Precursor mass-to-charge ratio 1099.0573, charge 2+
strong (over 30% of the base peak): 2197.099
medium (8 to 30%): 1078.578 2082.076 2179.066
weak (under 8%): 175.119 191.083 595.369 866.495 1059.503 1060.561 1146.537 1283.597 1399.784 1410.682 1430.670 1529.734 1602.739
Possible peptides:
#1 DAGIGSVAVYADPDRDALHVR, probable
Calculated monoisotopic mass: 2196.0923 Da
Precursor error: +3.5 ppm
Backbone bonds with an ion: 5 of 20
Source protein: biotin carboxylase (accC, A0ABY3YZE2)
Residues: 22-42
Species: Streptomyces rimosus
Precursor neutral mass: 2196.100 Da
Fragment assignments: precursor (2197.099); y9 (1078.578); y20 (2082.076); y5 (595.369); y1 (175.119); y9-H2O (1060.561); b16 (1602.739); y7 (866.495); y12-NH3 (1410.682)

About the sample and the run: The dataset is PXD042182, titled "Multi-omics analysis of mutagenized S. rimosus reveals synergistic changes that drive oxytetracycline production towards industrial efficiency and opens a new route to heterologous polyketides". This sample is of Streptomyces rimosus subsp. rimosus origin. Experimental condition: material: cells. Digestion was done with trypsin. Mass spectrometer used: Q Exactive HF. Multiply charged fragments may be listed at their singly charged m/z, since the data were charge-deconvoluted.